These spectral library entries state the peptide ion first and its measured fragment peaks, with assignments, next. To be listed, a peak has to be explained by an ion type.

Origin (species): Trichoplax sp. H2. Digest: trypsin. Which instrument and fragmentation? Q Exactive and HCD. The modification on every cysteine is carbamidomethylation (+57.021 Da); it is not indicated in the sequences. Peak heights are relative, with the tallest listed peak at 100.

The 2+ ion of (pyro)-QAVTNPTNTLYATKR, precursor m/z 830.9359
m/z: 136.075 | ab: 11 | label: imm Y
m/z: 171.113 | ab: 10 | label: internal AV
m/z: 175.119 | ab: 40 | label: y1
m/z: 199.107 | ab: 8 | label: internal PT
m/z: 216.097 | ab: 39 | label: internal TN
m/z: 254.149 | ab: 37 | label: a3
m/z: 282.145 | ab: 47 | label: b3
m/z: 297.156 | ab: 14 | label: internal VTN-H2O
m/z: 315.165 | ab: 10 | label: internal VTN
m/z: 365.181 | ab: 59 | label: b4-H2O
m/z: 383.190 | ab: 32 | label: b4
m/z: 404.258 | ab: 9 | label: y3
m/z: 414.197 | ab: 11 | label: internal TNPT
m/z: 475.300 | ab: 10 | label: y4
m/z: 479.228 | ab: 15 | label: b5-H2O
m/z: 582.822 | ab: 80 | label: y10^2+
m/z: 638.365 | ab: 34 | label: y5
m/z: 690.362 | ab: 11 | label: y12^2+
m/z: 751.450 | ab: 12 | label: y6
m/z: 852.492 | ab: 11 | label: y7
m/z: 1067.576 | ab: 10 | label: y9
m/z: 1164.634 | ab: 100 | label: y10
m/z: 1278.681 | ab: 10 | label: y11
Match confidence: high, 99%